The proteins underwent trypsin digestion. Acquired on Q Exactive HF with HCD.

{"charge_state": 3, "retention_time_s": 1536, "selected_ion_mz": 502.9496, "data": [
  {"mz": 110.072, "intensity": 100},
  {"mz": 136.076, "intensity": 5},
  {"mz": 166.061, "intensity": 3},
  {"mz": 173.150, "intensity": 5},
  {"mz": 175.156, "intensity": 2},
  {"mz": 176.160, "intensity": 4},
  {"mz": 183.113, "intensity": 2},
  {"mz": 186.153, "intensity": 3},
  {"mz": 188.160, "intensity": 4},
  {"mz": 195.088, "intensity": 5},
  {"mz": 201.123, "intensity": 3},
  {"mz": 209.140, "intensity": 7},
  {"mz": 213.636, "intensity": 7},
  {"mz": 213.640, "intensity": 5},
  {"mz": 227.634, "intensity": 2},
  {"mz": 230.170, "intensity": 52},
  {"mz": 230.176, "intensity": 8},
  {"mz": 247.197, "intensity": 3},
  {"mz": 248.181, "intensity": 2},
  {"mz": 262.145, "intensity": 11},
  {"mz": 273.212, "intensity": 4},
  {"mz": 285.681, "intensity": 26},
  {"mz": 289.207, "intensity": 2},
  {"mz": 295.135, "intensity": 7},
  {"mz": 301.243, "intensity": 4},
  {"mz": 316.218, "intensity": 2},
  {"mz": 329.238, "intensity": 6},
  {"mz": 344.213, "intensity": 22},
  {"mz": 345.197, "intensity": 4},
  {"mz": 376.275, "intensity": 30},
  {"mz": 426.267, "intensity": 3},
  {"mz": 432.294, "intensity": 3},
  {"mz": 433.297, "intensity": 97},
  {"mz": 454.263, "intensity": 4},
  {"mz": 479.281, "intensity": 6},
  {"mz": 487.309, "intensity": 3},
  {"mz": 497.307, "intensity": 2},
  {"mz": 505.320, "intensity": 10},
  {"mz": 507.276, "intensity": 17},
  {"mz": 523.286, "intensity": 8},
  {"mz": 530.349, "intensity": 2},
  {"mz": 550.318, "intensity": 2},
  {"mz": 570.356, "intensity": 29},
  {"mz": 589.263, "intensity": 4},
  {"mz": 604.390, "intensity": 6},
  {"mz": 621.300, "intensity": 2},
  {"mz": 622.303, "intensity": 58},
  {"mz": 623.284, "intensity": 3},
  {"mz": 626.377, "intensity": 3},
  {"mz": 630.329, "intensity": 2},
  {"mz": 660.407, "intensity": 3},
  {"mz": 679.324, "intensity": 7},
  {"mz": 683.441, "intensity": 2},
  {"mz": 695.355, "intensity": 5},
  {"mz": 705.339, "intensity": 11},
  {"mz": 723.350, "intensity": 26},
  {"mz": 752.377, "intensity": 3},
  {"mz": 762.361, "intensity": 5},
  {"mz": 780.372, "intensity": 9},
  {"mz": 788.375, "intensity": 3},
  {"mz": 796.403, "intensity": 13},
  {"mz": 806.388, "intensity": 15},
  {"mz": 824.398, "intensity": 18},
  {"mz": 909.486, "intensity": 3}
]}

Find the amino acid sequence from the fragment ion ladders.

The precursor is at m/z 502.9496, its charge is 3+, and its neutral mass is 1505.827 Da.

Series: y; read from: C-terminus; start: water plus a proton (19.018):
y1 376.275: +357.257 = K(+229.16)
y2 433.297: +57.022 = G
y3 570.356: +137.059 = H
y4 683.441: +113.085 = L/I
Mass difference, last y ion to MH+: 823.39 = residues not identified by this step

b ladder from the N-terminus, baseline proton = 1.007:
b1 344.213: +343.206 = N with the terminal +229.16
b2 507.276: +163.063 = Y
b3 622.303: +115.027 = D
b4 723.350: +101.047 = T
b5 824.398: +101.048 = T

Peptide: [TMT6plex]-NYDTTIHGK[TMT6plex] | calculated mass: 1505.824 Da. Telling L from I takes more than these masses.

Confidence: 99%
Ion assignments: [(110.072, "Imm-H"), (136.076, "Imm-Y"), (195.088, "internal-HG"), (230.170, "tag ion"), (285.681, "y3(2+)"), (316.218, "a1"), (344.213, "b1"), (376.275, "y1"), (433.297, "y2"), (479.281, "a2"), (507.276, "b2"), (570.356, "y3"), (622.303, "b3"), (683.441, "y4"), (695.355, "a4"), (705.339, "b4-H2O"), (723.350, "b4"), (796.403, "a5"), (806.388, "b5-H2O"), (824.398, "b5")]